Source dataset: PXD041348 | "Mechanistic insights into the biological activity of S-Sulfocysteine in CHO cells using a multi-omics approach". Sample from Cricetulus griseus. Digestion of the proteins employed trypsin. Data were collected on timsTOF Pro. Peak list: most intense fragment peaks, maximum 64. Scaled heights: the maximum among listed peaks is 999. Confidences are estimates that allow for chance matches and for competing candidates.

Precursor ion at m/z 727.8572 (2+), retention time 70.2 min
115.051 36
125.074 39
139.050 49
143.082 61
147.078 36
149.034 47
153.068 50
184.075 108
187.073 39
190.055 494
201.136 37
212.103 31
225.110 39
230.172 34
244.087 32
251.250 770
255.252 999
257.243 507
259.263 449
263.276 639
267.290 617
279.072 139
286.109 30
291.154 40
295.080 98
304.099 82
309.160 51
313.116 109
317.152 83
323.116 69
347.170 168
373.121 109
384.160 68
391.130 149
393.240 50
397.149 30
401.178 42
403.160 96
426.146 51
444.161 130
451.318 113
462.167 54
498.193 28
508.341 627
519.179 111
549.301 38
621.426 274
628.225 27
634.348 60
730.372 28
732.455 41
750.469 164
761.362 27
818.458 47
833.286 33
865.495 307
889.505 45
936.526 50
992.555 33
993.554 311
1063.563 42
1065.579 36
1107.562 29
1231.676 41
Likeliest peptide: [Acetyl]-M[Oxidation]NSAGADEIGK[TMTpro]
Reliability: firm
Competing matches: -
Mods: acetylation on the N-terminus, oxidation on M1 and a TMTpro tag on K11
Mass error: -3.1 ppm
Share of listed intensity explained: 33%
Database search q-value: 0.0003
Peak annotations: 508.341 y2, 190.055 b1, 993.554 y7, 865.495 y5, 621.426 y3, 750.469 y4, 391.130 b3, 444.161 b4-H2O, 451.318 y1, 519.179 b5, 373.121 b3-H2O, 304.099 b2, 462.167 b4, 936.526 y6, 732.455 y4-H2O